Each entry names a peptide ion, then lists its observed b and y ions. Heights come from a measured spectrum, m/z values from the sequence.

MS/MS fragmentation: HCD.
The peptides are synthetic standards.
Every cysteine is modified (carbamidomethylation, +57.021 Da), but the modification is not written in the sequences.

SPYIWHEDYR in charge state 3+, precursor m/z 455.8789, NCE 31
175.1190 : 562 "y1"
185.0921 : 206 "b2"
338.1823 : 1000 "y2"
360.1590 : 384 "y5++"
453.1987 : 736 "y6++"
509.7407 : 271 "y7++"
582.2518 : 419 "y4"
591.2723 : 370 "y8++"
719.3107 : 622 "y5"
905.3900 : 452 "y6"

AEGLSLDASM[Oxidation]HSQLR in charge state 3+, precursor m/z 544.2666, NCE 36
175.1190 : 306 "y1"
201.0870 : 1000 "b2"
258.1085 : 783 "b3"
288.2030 : 141 "y2"
320.6799 : 135 "y5++"
371.1925 : 13 "b4"
394.1976 : 70 "y6++"
416.2616 : 177 "y3"
437.7136 : 172 "y7++"
473.2322 : 317 "y8++"
503.2936 : 686 "y4"
530.7457 : 426 "y9++"
587.2877 : 226 "y10++"
630.8037 : 390 "y11++"
640.3525 : 700 "y5"
687.3457 : 30 "y12++"
715.8564 : 88 "y13++"
787.3879 : 123 "y6"
874.4200 : 227 "y7"
945.4571 : 186 "y8"
1060.4840 : 312 "y9"
1173.5681 : 38 "y10"
1260.6001 : 53 "y11"

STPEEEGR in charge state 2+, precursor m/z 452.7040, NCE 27
175.1190 : 6 "y1"
189.0870 : 84 "b2"
232.1404 : 18 "y2"
358.6641 : 1000 "y6++"
361.1830 : 16 "y3"
409.1880 : 12 "y7++"
490.2256 : 77 "y4"
619.2682 : 80 "y5"
716.3210 : 316 "y6"

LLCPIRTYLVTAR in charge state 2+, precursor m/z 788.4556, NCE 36
175.1190 : 1000 "y1"
227.1754 : 329 "b2"
246.1561 : 110 "y2"
347.2037 : 148 "y3"
387.2061 : 262 "b3"
446.2722 : 91 "y4"
509.2811 : 80 "b8++"
559.3562 : 46 "y5"
565.8232 : 43 "b9++"
595.3562 : 284 "y10++"
675.3715 : 175 "y11++"
722.4196 : 169 "y6"
753.4440 : 98 "b6"
823.4672 : 474 "y7"
854.4917 : 47 "b7"
1017.5550 : 168 "b8"
1130.6390 : 287 "b9"
1189.7052 : 36 "y10"
1229.7075 : 215 "b10"
1330.7551 : 129 "b11"
1401.7922 : 137 "b12"

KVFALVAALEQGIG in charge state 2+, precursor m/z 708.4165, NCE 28
189.1234 : 394 "y2"
246.1448 : 220 "y3"
365.2365 : 18 "b7++"
374.2034 : 415 "y4"
375.2391 : 147 "b3"
400.7551 : 39 "b8++"
446.2762 : 215 "b4"
457.2971 : 51 "b9++"
503.2460 : 165 "y5"
521.8184 : 80 "b10++"
559.3602 : 477 "b5"
585.8477 : 191 "b11++"
614.3585 : 524 "b12++"
616.3301 : 94 "y6"
658.4286 : 1000 "b6"
670.9005 : 99 "b13++"
687.3672 : 122 "y7"
729.4658 : 463 "b7"
758.4043 : 253 "y8"
800.5029 : 578 "b8"
857.4727 : 91 "y9"
913.5870 : 486 "b9"
970.5568 : 51 "y10"
1041.5939 : 17 "y11"
1042.6295 : 452 "b10"
1170.6881 : 344 "b11"
1227.7096 : 954 "b12"

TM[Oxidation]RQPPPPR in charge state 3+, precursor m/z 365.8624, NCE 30
175.1190 : 350 "y1"
185.1159 : 14 "y3++"
203.0994 : 9 "b3++"
233.6423 : 106 "y4++"
249.0903 : 13 "b2"
267.1287 : 330 "b4++"
272.1717 : 319 "y2"
282.1686 : 140 "y5++"
315.6550 : 90 "b5++"
364.1814 : 14 "b6++"
369.2245 : 931 "y3"
405.1915 : 191 "b3"
424.2485 : 109 "y7++"
466.2773 : 1000 "y4"
497.7662 : 83 "y8++"
533.2501 : 467 "b4"
563.3300 : 257 "y5"
630.3028 : 14 "b5"

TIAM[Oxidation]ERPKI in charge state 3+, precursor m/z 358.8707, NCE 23
132.1019 : 18 "y1"
215.1390 : 63 "b2"
260.1969 : 4 "y2"
286.1761 : 2 "b3"
321.7003 : 2 "y5++"
357.2496 : 16 "y3"
395.2180 : 62 "y6++"
430.7366 : 1000 "y7++"
472.2551 : 4 "b8++"
487.2786 : 157 "y8++"
513.3508 : 21 "y4"
642.3933 : 73 "y5"
789.4287 : 23 "y6"
860.4658 : 16 "y7"

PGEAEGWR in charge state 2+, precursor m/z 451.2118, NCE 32
155.0815 : 301 "b2"
175.1190 : 208 "y1"
284.1241 : 156 "b3"
355.1612 : 77 "b4"
361.1983 : 37 "y2"
418.2197 : 185 "y3"
547.2623 : 163 "y4"
618.2994 : 352 "y5"
747.3420 : 261 "y6"
804.3635 : 1000 "y7"

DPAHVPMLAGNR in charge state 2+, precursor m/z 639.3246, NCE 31
175.1190 : 24 "y1"
213.0870 : 26 "b2"
284.1241 : 18 "b3"
289.1619 : 2 "y2"
346.1833 : 11 "y3"
379.7025 : 6 "y7++"
417.2205 : 17 "y4"
421.1830 : 228 "b4"
429.2367 : 2 "y8++"
497.7662 : 62 "y9++"
520.2514 : 169 "b5"
530.3045 : 11 "y5"
533.2847 : 14 "y10++"
581.8111 : 120 "y11++"
617.3042 : 3 "b6"
661.3450 : 13 "y6"
748.3447 : 2 "b7"
758.3978 : 1000 "y7"
857.4662 : 198 "y8"
861.4287 : 2 "b8"
932.4658 : 2 "b9"
994.5251 : 57 "y9"
1065.5623 : 25 "y10"

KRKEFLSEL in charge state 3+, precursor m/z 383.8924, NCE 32
132.1019 : 1000 "y1"
271.6741 : 15 "b4++"
285.2033 : 61 "b2"
345.2083 : 141 "b5++"
401.7503 : 264 "b6++"
413.2983 : 40 "b3"
445.2664 : 301 "b7++"
509.7876 : 133 "b8++"
542.3409 : 116 "b4"
689.4093 : 223 "b5"
802.4934 : 154 "b6"
889.5254 : 25 "b7"

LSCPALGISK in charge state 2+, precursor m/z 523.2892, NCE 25
147.1128 : 10 "y1"
201.1234 : 141 "b2"
234.1448 : 52 "y2"
343.2158 : 30 "y7++"
347.2289 : 9 "y3"
361.1540 : 99 "b3"
404.2504 : 69 "y4"
423.2311 : 833 "y8++"
466.7471 : 75 "y9++"
517.3344 : 36 "y5"
529.2439 : 13 "b5"
588.3715 : 38 "y6"
642.3279 : 11 "b6"
685.4243 : 1000 "y7"
699.3494 : 10 "b7"
812.4335 : 12 "b8"
845.4550 : 302 "y8"
899.4655 : 3 "b9"
932.4870 : 187 "y9"

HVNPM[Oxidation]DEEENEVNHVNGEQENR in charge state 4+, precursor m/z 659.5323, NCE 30
175.1190 : 74 "y1"
224.6188 : 56 "b4++"
237.1346 : 153 "b2"
289.1619 : 175 "y2"
298.1365 : 177 "b5++"
351.1775 : 1000 "b3"
355.6500 : 264 "b6++"
418.2045 : 83 "y3"
420.1713 : 113 "b7++"
448.2303 : 80 "b4"
484.6925 : 41 "b8++"
541.7523 : 164 "y9++"
546.2631 : 193 "y4"
549.2139 : 18 "b9++"
595.2657 : 427 "b5"
598.7738 : 224 "y10++"
635.2673 : 87 "b16+++"
648.3080 : 348 "y11++"
670.7566 : 85 "b11++"
675.3057 : 50 "y5"
710.2927 : 397 "b6"
712.8293 : 274 "y12++"
732.3271 : 193 "y6"
762.3172 : 97 "y19+++"
769.8508 : 700 "y13++"
834.3721 : 499 "y14++"
839.3352 : 262 "b7"
846.3701 : 480 "y7"
898.8934 : 384 "y15++"
945.4385 : 257 "y8"
963.4146 : 72 "y16++"
968.3778 : 177 "b8"
1020.9281 : 114 "y17++"
1082.4973 : 109 "y9"
1097.4204 : 67 "b9"
1196.5403 : 93 "y10"
1295.6086 : 27 "y11"

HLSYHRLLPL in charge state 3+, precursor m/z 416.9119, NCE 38
132.1019 : 586 "y1"
229.1547 : 616 "y2"
251.1503 : 741 "b2"
338.1823 : 181 "b3"
397.7065 : 1000 "b6++"
454.2485 : 292 "b7++"
501.2456 : 90 "b4"
794.4056 : 66 "b6"